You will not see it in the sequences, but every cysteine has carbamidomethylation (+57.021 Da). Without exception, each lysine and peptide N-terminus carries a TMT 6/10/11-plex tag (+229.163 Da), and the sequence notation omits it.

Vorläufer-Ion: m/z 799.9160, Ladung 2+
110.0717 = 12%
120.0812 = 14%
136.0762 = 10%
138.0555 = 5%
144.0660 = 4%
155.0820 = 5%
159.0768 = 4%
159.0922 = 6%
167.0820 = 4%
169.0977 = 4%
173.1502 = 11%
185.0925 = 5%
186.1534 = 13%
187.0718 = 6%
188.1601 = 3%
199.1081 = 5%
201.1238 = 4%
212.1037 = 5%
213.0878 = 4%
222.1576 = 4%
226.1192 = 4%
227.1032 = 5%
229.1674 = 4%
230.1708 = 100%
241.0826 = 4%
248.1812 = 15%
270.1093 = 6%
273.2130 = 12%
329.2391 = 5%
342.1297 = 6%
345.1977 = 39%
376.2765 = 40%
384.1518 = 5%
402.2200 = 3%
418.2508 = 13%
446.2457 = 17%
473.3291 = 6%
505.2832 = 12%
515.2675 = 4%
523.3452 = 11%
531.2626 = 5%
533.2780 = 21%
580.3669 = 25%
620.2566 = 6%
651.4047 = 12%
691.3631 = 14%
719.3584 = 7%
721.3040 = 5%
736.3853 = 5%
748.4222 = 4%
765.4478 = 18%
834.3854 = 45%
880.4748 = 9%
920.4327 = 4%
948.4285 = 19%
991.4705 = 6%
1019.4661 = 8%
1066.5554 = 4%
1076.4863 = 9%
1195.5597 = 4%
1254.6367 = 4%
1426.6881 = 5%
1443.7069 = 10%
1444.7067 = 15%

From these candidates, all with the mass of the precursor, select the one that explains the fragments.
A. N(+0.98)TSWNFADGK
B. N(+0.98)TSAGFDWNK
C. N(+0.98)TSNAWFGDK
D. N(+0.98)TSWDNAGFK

Pick D, N(+0.98)TSWDNAGFK. b and y ions matched: 8 for A, 6 for B, 6 for C and 16 for D.

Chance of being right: 0.99
Labelled peaks: [(376.28, "y1+"), (523.35, "y2+"), (580.37, "y3+"), (651.40, "y4+"), (765.45, "y5+"), (880.47, "y6+"), (1066.56, "y7+"), (1254.64, "y9+"), (345.20, "b1+"), (446.25, "b2+"), (533.28, "b3+"), (719.36, "b4+"), (834.39, "b5+"), (948.43, "b6+"), (1019.47, "b7+"), (1076.49, "b8+"), (748.42, "y5-NH3+"), (515.27, "b3-H2O+"), (418.25, "a2+"), (505.28, "a3+"), (691.36, "a4+"), (920.43, "a6+"), (991.47, "a7+"), (120.08, "immonium F"), (159.09, "immonium W"), (230.17, "cleaved tag")]